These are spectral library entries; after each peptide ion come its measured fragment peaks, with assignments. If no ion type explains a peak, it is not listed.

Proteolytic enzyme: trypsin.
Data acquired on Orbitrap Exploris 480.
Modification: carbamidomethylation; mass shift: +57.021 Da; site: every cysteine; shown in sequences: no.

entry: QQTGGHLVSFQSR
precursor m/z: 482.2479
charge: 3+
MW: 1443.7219
MZ,rel_int,Ion
120.081,17,imm F
158.091,4,y1-NH3
175.119,12,y1
240.097,21,b2-NH3
252.109,12,GGH internal
262.149,6,y2
352.677,8,b7-H2O²⁺
353.165,8,b7-NH3²⁺
390.209,11,y3
454.203,11,b5-H2O
487.265,9,y8²⁺
535.287,6,y10-H2O²⁺
537.279,15,y4
544.283,6,y10²⁺
591.263,83,b6-H2O
592.257,6,b6-NH3
624.309,100,y5
723.376,76,y6
836.467,31,y7
1188.617,25,y11
Conf.: near certain, 99%

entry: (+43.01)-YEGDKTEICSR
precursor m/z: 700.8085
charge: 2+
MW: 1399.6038
MZ,rel_int,Ion
133.043,7,imm C(cam)
136.076,23,imm Y
158.092,2,y1-NH3
175.119,9,y1
179.081,31,a1
207.076,20,b1
244.129,6,DK internal
262.151,5,y2
301.150,3,GDK internal
302.097,3,EGD internal
336.119,3,b2
405.159,3,y3-NH3
422.181,16,y3
535.266,20,y4
664.307,34,y5
691.797,3,p-H2O²⁺
747.352,4,y6-H2O
765.356,81,y6
893.451,49,y7
1008.478,15,y8
1047.482,9,y9-H2O
1048.470,3,y9-NH3
1065.498,98,y9
1176.527,37,y10-H2O
1194.547,54,y10
1400.614,100,p
Conf.: very likely, 90%

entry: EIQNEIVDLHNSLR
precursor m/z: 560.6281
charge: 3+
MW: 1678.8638
MZ,rel_int,Ion
175.119,84,y1
215.139,52,a2
225.124,15,b2-H2O
370.215,12,y6²⁺
471.276,19,y4-H2O
489.278,25,y4
533.806,12,y9²⁺
626.333,57,y5
739.424,17,y6
854.453,67,y7
953.513,100,y8
1066.590,10,y9
1177.628,20,y10-H2O
1419.733,20,y12-H2O
1420.726,24,y12-NH3
Conf.: near certain, 99%

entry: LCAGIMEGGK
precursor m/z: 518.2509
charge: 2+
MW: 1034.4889
MZ,rel_int,Ion
129.102,10,y1-H2O
130.086,2,y1-NH3
133.043,12,imm C(cam)
147.113,3,y1
204.080,13,CA-CO internal
204.133,6,y2
232.075,7,CA internal
242.150,6,AGI internal
246.127,12,a2
261.089,4,ME internal
261.155,31,y3
274.122,22,b2
289.097,6,CAG internal
346.179,3,y7²⁺
372.186,7,y4-H2O
374.184,5,a4
390.199,19,y4
402.179,6,b4
461.709,6,y9²⁺
521.238,30,y5
634.322,5,y6
691.345,51,y7
762.381,100,y8
922.412,28,y9
Conf.: near certain, 99%